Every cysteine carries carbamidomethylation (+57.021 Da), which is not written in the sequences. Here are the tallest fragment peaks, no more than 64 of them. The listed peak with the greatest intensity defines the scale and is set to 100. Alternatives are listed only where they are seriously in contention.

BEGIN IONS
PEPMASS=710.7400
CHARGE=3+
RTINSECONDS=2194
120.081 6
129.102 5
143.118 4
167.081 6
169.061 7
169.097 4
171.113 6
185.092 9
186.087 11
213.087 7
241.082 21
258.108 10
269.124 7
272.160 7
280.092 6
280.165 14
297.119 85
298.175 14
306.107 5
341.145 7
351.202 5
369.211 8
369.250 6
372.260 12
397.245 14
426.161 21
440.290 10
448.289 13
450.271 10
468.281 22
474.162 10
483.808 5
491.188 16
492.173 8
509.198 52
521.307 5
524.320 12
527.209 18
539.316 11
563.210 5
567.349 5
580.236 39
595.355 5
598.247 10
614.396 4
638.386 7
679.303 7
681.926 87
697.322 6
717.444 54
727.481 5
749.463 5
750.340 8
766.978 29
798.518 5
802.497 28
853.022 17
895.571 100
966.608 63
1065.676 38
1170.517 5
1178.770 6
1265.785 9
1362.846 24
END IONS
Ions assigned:
372.260 y3 +PKK
614.396 y5 +NK
727.481 y6 +L
798.518 y7 +A
895.571 y8 +P
448.289 y8(2+)
966.608 y9 +A
483.808 y9(2+)
1065.676 y10 +V
1178.770 y11 +L
1265.785 y12 +S
1362.846 y13 +P
681.926 y13(2+)
717.444 y14(2+) +A
766.978 y15(2+) +V
802.497 y16(2+) +A
853.022 y17(2+) +T
169.061 b2 +[Gln->pyro-Glu]-QG
297.119 b3 +Q
426.161 b4 +E
527.209 b5 +T
598.247 b6 +A
129.102 y1-H2O
280.092 b3-NH3
509.198 b5-H2O
580.236 b6-H2O
679.303 b7-H2O
750.340 b8-H2O
269.124 a3
143.118 AV-CO internal
167.081 PS-H2O internal
169.097 AP internal
171.113 AV internal
185.092 PS internal
186.087 GQ internal
258.108 QE internal
272.160 TAV internal
280.165 PSL-H2O internal
298.175 PSL internal
369.211 APSL internal
397.245 PSLV internal
468.281 PSLVA internal
524.320 PALNK internal
Top candidate: [Gln->pyro-Glu]-QGQETAVAPSLVAPALNKPKK 99%
Modifications: cyclisation to pyroglutamate on the N-terminus
Matched intensity: 85%
Cleavages seen: 16 of 20

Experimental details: Origin (species): Homo sapiens. The proteins had been digested by trypsin. Peptides were fragmented with HCD.